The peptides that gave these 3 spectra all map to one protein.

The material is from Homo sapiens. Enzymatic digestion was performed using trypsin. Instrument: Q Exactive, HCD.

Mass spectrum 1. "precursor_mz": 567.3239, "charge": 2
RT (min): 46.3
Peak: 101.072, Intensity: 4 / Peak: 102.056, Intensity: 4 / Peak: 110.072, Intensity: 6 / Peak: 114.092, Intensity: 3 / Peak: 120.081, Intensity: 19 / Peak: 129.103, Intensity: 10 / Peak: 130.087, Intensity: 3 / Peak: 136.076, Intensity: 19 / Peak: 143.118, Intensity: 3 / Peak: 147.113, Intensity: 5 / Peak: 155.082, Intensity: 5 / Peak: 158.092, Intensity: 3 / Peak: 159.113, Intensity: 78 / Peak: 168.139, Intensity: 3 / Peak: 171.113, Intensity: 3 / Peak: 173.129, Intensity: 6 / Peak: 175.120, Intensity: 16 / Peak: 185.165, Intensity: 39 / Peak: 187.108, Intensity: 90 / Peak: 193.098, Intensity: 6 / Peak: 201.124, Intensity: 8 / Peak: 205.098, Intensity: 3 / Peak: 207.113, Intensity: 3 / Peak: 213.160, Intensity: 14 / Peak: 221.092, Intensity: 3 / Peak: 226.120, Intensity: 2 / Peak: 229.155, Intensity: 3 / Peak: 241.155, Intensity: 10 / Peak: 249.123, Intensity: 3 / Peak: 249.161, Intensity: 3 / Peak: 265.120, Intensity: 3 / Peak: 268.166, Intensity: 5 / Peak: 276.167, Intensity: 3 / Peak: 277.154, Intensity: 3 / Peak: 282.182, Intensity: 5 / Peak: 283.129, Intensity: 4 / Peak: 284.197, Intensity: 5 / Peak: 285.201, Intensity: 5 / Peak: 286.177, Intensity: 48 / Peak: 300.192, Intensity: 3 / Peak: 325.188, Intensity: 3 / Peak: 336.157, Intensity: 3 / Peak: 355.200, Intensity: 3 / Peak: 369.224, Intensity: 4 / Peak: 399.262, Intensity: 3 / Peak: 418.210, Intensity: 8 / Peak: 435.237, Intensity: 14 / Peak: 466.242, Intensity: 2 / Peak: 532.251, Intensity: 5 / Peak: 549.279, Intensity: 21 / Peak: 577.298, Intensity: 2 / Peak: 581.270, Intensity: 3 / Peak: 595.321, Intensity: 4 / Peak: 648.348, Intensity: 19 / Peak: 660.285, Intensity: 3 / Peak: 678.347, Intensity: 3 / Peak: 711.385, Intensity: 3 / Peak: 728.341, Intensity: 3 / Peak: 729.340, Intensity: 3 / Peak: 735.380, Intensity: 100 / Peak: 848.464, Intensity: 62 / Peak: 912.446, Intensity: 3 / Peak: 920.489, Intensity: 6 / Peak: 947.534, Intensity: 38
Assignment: SVVISVNPYR
Match confidence: 0.99
Marked peaks: imm(Y) (136.08); y(1)-NH3 (158.09); a(2) (159.11); internal-IS-CO (173.13); y(1) (175.12); internal-VI-CO (185.17); b(2) (187.11); internal-IS (201.12); internal-VI (213.16); b(3)-H2O (268.17); internal-VIS-H2O (282.18); b(3) (286.18); internal-VIS (300.19); b(4) (399.26); y(3)-NH3 (418.21); y(3) (435.24); y(4)-NH3 (532.25); y(4) (549.28); y(5) (648.35); y(6) (735.38); y(7) (848.46); y(8) (947.53)

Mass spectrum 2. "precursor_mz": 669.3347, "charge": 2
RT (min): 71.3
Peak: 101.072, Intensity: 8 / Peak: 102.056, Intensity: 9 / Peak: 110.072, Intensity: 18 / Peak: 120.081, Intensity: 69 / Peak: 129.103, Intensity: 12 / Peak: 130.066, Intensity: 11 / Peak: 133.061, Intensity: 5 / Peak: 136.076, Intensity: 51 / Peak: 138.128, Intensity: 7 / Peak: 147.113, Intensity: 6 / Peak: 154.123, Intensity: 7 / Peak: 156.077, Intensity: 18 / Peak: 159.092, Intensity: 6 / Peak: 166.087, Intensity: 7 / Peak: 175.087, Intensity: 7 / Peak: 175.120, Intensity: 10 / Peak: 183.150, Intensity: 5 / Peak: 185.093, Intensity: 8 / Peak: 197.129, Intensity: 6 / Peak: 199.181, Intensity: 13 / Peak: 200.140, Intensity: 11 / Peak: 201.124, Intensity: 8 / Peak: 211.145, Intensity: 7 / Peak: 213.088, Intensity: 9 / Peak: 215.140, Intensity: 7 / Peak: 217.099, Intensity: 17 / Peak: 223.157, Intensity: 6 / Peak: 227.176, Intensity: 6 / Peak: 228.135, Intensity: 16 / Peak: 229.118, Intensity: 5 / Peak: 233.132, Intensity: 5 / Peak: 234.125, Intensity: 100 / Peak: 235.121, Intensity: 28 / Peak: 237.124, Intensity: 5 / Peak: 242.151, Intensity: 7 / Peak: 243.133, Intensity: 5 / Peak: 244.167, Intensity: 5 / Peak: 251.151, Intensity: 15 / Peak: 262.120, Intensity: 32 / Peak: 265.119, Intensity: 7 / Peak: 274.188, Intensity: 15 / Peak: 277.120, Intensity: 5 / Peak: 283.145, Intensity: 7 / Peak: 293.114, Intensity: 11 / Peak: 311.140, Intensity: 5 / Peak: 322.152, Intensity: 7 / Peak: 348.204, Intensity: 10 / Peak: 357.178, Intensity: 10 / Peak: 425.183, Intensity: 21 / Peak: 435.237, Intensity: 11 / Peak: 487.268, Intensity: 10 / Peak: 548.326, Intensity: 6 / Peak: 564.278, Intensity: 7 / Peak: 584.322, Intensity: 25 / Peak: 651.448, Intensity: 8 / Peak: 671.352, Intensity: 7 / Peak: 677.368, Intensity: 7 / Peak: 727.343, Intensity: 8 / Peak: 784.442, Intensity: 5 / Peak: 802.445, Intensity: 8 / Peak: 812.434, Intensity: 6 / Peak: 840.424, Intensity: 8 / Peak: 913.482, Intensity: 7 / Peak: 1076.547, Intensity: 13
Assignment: NFYELSPHIFA
Match confidence: 0.99
Marked peaks: imm(E) (102.06); imm(H) (110.07); imm(F) (120.08); imm(Y) (136.08); internal-SP (185.09); internal-LS (201.12); internal-EL-CO (215.14); internal-HI-CO (223.16); a(2) (234.13); internal-PH (235.12); y(2) (237.12); internal-EL (243.13); internal-HI (251.15); b(2) (262.12); internal-YE-CO (265.12); internal-FY-CO (283.15); internal-YE (293.11); internal-FY (311.14); internal-SPH (322.15); internal-PHI (348.20); b(3) (425.18); internal-LSPH (435.24); y(4) (487.27); y(5) (584.32); y(6) (671.35); y(7) (784.44); y(8) (913.48); y(9) (1076.55)

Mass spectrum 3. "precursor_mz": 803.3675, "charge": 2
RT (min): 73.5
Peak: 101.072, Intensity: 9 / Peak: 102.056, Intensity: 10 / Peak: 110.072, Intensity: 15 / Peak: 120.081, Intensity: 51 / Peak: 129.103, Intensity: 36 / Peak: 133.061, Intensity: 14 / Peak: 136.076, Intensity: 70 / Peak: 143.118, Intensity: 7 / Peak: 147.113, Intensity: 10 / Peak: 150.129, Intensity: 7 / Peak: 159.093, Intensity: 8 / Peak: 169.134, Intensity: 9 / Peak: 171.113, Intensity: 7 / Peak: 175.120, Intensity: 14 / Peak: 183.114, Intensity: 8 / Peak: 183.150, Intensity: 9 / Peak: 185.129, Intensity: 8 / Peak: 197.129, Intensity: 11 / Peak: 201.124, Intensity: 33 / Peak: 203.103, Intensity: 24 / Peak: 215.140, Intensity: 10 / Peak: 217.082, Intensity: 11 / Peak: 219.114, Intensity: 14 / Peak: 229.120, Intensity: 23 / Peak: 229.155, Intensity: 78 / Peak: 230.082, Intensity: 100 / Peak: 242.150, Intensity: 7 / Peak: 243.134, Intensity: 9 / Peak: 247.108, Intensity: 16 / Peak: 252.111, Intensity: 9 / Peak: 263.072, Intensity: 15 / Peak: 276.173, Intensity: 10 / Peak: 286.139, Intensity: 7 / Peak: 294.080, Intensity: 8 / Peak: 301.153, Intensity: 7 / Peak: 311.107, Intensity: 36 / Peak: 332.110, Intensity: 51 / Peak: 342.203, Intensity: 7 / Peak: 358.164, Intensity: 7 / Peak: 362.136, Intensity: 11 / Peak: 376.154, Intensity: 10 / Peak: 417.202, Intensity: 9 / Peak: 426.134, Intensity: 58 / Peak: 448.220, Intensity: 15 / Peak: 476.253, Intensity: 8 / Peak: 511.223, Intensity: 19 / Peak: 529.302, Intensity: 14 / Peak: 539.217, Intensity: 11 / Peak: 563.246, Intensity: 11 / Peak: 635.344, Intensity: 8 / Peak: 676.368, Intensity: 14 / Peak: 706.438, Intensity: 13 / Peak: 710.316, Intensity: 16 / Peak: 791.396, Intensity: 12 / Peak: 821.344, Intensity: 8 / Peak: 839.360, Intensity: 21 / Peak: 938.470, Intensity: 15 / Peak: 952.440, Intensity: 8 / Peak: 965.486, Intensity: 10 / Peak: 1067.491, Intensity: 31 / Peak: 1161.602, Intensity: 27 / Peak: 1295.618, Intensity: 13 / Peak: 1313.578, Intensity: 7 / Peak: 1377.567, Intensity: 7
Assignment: YM[+15.9949]DIEFDFKGDPL
Match confidence: 0.99
Marked peaks: imm(E) (102.06); imm(F) (120.08); imm(Y) (136.08); y(2) (229.16); b(2)-CH4SO (247.11); internal-KGD (301.15); b(2) (311.11); internal-DIE (358.16); b(3)-CH4SO (362.14); internal-M[+15.9949]DI (376.15); b(3) (426.13); internal-DFKG (448.22); a(4) (511.22); y(5) (529.30); b(4) (539.22); y(6) (676.37); y(7) (791.40); y(8) (938.47); y(11) (1295.62); b(11)-CH4SO (1313.58); b(11) (1377.57)

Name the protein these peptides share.
Unconventional myosin-Ib (MYO1B, O43795).

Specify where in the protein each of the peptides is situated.
SVVISVNPYR (50-59), NFYELSPHIFA (76-86), YMDIEFDFKGDPL (169-181).

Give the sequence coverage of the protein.
34 of 1136 residues; coverage 3%.